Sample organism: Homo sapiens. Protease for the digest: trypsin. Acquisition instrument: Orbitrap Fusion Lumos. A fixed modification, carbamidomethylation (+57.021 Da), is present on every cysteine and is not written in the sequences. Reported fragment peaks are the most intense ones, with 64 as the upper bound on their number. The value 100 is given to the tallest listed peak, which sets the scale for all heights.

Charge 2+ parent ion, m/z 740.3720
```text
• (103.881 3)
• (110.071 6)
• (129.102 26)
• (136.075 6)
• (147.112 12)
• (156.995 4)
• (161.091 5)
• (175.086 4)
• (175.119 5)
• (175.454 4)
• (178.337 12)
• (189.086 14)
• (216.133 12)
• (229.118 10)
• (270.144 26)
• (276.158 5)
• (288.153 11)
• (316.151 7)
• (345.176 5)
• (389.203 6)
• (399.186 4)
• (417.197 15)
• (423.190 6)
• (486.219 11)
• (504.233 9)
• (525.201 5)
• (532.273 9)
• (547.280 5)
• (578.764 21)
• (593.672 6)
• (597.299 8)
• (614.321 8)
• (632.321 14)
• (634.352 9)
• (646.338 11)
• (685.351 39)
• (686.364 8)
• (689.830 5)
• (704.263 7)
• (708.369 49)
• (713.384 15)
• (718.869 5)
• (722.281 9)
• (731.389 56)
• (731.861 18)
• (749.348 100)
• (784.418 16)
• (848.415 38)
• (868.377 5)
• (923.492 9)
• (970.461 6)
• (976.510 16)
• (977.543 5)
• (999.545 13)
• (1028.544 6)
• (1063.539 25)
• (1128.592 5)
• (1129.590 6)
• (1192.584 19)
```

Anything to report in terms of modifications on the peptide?
Yes, oxidation on M11.

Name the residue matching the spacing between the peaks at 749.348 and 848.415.
The spacing comes out at 99.067. That corresponds to valine (V), residue mass 99.068.

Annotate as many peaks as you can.
y1 +K (147.112), y2 +E (276.158), y3 +M[Oxidation] (423.190), y6 +PTQ (749.348), y7 +V (848.415), y8 +K (976.510), y9 +S (1063.539), y9++ (532.273), y10 +E (1192.584), y11++ +V (646.338), b2 +TS (189.086), b3 +V (288.153), b4 +E (417.197), b5 +S (504.233), b6 +K (632.321), b7 +V (731.389), y1-H2O (129.102), y6-CH4SO (685.351), y7-CH4SO (784.418), y9-CH4SO (999.545), y10-CH4SO (1128.592), b3-H2O (270.144), b4-H2O (399.186), b5-H2O (486.219), b6-H2O (614.321), b7-H2O (713.384), a2 (161.091), a4 (389.203), parent-CH4SO++ (708.369), parent-NH3++ (731.861), internal SK (216.133), internal VE (229.118), internal SVE (316.151), internal ESK (345.176), y10-CH4SO M+1 (1129.590)

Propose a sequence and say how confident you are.
TSVESKVPTQM[Oxidation]EK - almost certain

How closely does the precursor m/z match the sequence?
The mass error is +0.5 ppm, as the calculated m/z is 740.3716.